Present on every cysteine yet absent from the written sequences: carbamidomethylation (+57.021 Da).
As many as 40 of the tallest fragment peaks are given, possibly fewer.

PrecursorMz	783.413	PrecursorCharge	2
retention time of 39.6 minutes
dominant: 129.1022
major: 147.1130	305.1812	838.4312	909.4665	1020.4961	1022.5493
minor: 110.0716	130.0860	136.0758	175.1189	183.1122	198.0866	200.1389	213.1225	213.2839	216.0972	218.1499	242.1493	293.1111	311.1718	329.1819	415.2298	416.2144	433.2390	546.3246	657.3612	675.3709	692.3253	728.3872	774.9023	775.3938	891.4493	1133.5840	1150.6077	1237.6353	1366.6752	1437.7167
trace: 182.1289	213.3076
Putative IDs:
* KAESQLAYELQSAK 99%
Modifications: none; Formula: C68H112N18O24; Matched intensity: 91%; Bond coverage: 13 of 13; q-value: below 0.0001; Protein match: Band 7 domain-containing protein (DPMN_008457, A0A9D4RZP2); Position in protein: 234-247; Precursor neutral mass: 1564.811 Da; Order taken from the database: none
Peak identities: 129.1022 is y1-H2O; 130.0860 is y1-NH3; 136.0758 is immonium Y; 147.1130 is y1; 182.1289 is b2-H2O; 183.1122 is b2-NH3; 198.0866 is SQ-H2O internal; 200.1389 is b2; 216.0972 is SQ internal; 218.1499 is y2; 242.1493 is QL internal; 293.1111 is YE internal; 305.1812 is y3; 311.1718 is b3-H2O; 329.1819 is b3; 415.2298 is y4-H2O; 416.2144 is b4; 433.2390 is y4; 546.3246 is y5; 657.3612 is b6; 675.3709 is y6; 728.3872 is b7; 774.9023 is p-NH3^2; 838.4312 is y7; 891.4493 is b8; 909.4665 is y8; 1020.4961 is b9; 1022.5493 is y9; 1133.5840 is b10; 1150.6077 is y10; 1237.6353 is y11; 1366.6752 is y12; 1437.7167 is y13

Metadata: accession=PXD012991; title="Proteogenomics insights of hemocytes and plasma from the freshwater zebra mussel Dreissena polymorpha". The biological material was derived from Dreissena polymorpha. Protease: trypsin. Mass spectrometer: Q Exactive.